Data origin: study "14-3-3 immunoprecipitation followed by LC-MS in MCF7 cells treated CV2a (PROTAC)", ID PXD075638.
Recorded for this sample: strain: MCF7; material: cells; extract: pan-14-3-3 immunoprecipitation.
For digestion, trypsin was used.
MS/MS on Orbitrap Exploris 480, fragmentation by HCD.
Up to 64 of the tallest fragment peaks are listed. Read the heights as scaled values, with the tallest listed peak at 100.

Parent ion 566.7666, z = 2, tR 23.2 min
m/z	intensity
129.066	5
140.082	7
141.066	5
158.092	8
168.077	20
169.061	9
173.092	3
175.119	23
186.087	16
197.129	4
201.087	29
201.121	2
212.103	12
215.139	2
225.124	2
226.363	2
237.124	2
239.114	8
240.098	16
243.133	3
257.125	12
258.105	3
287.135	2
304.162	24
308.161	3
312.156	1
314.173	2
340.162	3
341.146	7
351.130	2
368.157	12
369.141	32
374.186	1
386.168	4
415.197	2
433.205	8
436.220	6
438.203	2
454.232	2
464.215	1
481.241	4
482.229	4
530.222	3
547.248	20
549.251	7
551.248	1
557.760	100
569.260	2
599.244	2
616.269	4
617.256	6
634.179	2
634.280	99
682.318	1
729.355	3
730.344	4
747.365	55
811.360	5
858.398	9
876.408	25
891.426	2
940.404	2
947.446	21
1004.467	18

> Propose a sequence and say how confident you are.
QGAELSNEER (prob. 99%)

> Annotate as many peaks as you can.
m/z 175.12: y1
m/z 304.16: y2
m/z 433.21: y3
m/z 547.25: y4
m/z 634.28: y5
m/z 747.37: y6
m/z 374.19: y6^2
m/z 876.41: y7
m/z 947.45: y8
m/z 1004.47: y9
m/z 186.09: b2
m/z 257.13: b3
m/z 386.17: b4
m/z 287.14: y2-17
m/z 415.20: y3-18
m/z 530.22: y4-17
m/z 616.27: y5-18
m/z 617.26: y5-17
m/z 729.36: y6-18
m/z 730.34: y6-17
m/z 858.40: y7-18
m/z 168.08: b2-18
m/z 169.06: b2-17
m/z 239.11: b3-18
m/z 240.10: b3-17
m/z 368.16: b4-18
m/z 369.14: b4-17
m/z 481.24: b5-18
m/z 482.23: b5-17
m/z 569.26: b6-17
m/z 682.32: b7-18
m/z 811.36: b8-18
m/z 940.40: b9-18
m/z 158.09: a2
m/z 557.76: prec-18^2
m/z 129.07: internal-GA
m/z 173.09: internal-AE-28
m/z 201.09: internal-AE
m/z 215.14: internal-EL-28
m/z 225.12: internal-EL-18
m/z 243.13: internal-EL
m/z 314.17: internal-AEL